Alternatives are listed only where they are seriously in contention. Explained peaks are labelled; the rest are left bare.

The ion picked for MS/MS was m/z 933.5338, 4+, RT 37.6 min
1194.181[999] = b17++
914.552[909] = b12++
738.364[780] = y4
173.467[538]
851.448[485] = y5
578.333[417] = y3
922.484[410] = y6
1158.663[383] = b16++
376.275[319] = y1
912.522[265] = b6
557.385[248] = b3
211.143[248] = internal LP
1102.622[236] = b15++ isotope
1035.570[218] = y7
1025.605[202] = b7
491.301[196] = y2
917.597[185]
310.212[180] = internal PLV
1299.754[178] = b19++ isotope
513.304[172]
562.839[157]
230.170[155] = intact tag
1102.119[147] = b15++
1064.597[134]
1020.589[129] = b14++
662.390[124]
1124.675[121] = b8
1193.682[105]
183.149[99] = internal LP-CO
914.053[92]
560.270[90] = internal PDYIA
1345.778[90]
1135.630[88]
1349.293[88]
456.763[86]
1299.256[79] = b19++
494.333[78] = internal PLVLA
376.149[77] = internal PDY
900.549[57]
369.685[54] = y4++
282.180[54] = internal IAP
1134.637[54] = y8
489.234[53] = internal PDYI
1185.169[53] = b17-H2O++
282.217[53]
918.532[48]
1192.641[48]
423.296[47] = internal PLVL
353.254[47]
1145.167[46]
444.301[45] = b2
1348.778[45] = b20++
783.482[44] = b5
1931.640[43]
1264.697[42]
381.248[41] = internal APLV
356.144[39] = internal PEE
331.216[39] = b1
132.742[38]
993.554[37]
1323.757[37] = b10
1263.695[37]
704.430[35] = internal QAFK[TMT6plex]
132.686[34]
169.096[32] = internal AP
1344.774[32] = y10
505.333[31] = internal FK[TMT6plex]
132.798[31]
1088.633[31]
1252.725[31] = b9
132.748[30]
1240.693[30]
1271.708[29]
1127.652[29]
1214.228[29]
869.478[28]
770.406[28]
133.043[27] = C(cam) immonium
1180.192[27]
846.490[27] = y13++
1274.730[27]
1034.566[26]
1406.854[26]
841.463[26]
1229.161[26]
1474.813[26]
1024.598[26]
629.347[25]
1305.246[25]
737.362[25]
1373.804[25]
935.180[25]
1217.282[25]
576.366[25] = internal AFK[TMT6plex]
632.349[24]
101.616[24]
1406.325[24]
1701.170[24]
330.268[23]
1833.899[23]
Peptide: [TMT6plex]-TILPEELVQAFK[TMT6plex]PDYIAPLVLALC[Carbamidomethyl]SDK[TMT6plex]
Conf.: 99%
Chemical formula: C165[13C]12H287N34[15N]3O47S
Theoretical neutral mass: 3730.1239 Da
Intensity explained: 73%
Bond coverage: 22 of 26
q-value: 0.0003
Observed mass: 3730.106 Da
Order taken from the database: P4-E5, F11-K12, P13-D14, P18-L19

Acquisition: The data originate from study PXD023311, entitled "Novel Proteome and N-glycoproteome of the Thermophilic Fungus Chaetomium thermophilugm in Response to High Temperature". Sampled organism(s): Thermochaetoides thermophila. Conditions of this sample: strain: CGMCC 3.17990; material: mycelium; medium: CCM medium; time: 3 days growth; temperature: 30, 50 and 55 °C mixed in one TMT set; fraction: 6. Protease used: trypsin. The mass spectrometer used was Q Exactive Plus, with HCD as the fragmentation method.